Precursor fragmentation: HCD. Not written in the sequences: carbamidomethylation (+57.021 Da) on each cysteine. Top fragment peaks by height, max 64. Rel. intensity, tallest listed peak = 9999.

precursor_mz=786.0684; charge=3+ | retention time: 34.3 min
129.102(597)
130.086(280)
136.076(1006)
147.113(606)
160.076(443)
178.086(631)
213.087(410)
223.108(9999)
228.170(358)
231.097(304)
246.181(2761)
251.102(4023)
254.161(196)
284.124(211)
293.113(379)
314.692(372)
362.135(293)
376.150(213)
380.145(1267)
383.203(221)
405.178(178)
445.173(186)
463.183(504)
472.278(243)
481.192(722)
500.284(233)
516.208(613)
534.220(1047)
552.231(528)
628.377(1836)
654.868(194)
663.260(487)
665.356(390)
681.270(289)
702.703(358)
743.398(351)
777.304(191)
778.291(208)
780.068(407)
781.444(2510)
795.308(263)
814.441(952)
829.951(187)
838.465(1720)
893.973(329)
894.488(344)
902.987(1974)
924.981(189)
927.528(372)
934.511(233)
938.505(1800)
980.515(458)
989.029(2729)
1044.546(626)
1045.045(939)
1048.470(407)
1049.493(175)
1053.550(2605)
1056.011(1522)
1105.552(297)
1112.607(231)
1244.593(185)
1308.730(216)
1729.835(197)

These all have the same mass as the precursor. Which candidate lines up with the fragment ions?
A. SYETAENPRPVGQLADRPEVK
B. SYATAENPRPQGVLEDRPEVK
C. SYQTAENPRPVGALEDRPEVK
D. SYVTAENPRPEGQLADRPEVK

A, SYETAENPRPVGQLADRPEVK.

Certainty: near certain
Assigned peaks:
129.10	y1-H2O
130.09	y1-NH3
136.08	Imm-Y
147.11	y1
213.09	internal ET-H2O
223.11	a2
228.17	y2-H2O
231.10	internal ET
246.18	y2
251.10	b2
254.16	internal PR
293.11	internal YE
314.69	y5 2+
362.14	b3-H2O
380.15	b3
383.20	internal RPE
463.18	b4-H2O
472.28	y4
481.19	b4
534.22	b5-H2O
552.23	b5
628.38	y5
654.87	y12 2+
663.26	b6-H2O
681.27	b6
702.70	y19 3+
743.40	y6
777.30	b7-H2O
778.29	b7-NH3
780.07	prec-H2O 3+
781.44	y14 2+
795.31	b7
814.44	y7
829.95	y15-NH3 2+
838.47	y15 2+
893.97	y16-H2O 2+
902.99	y16 2+
927.53	y8
938.51	y17 2+
980.52	y18-NH3 2+
989.03	y18 2+
1044.55	y19-H2O 2+
1045.05	y19-NH3 2+
1048.47	b9
1053.55	y19 2+
1056.01	b19 2+
1105.55	b20 2+
1112.61	y10
1244.59	b11
1308.73	y12